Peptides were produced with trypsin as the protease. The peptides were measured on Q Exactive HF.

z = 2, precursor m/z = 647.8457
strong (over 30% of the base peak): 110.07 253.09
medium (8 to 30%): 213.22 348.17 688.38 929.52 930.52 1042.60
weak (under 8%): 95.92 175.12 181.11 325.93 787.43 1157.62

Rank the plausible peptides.
- HDIAAVGITNQR (confidence 99%)

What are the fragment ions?
110.07 [imm. H], 253.09 [b(2)+], 348.17 [b(3)-H2O+], 929.52 [y(9)+], 688.38 [y(6)+], 1042.60 [y(10)+], 175.12 [y(1)+], 787.43 [y(7)+], 1157.62 [y(11)+]